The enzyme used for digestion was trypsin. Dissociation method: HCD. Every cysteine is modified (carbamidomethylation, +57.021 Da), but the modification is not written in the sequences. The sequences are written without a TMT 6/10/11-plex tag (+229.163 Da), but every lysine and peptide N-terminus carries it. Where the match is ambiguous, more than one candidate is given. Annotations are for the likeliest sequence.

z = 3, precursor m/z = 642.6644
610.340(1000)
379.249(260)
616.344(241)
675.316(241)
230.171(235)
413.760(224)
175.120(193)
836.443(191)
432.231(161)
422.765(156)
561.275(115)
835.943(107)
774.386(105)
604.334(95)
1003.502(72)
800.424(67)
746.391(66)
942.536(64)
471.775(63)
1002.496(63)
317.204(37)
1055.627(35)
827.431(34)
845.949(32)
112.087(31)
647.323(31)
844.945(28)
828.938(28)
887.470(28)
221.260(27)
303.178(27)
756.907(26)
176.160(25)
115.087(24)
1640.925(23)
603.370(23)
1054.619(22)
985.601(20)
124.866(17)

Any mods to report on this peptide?
Yes. Reportable: phosphorylation on S8.

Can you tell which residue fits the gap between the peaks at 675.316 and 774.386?
For a gap of 99.070, the match is valine (V), with residue mass 99.068.

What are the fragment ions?
mz,ion
175.12,y1 +R
303.18,y2 +Q
379.25,y4^2 +PK
317.20,b1 +S
432.23,b2 +D
561.28,b3 +E
675.32,b4 +N
774.39,b5 +V
887.47,b6 +L
1002.50,b7 +D
413.76,y5-H3PO4^2
1054.62,y7-H3PO4
647.32,a4
746.39,a5
112.09,R-NH3 immonium
230.17,tag ion
1003.50,b7+i

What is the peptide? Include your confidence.
SDENVLDS(ph)PKQR (confidence 99%)

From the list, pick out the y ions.
y1, y2 and y4.

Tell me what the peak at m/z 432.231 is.
What appears at m/z 432.231 is b2, namely the first 2 residues (SD), charge 1+.

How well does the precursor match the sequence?
The m/z calculates to 642.6626, so the error is +2.7 ppm.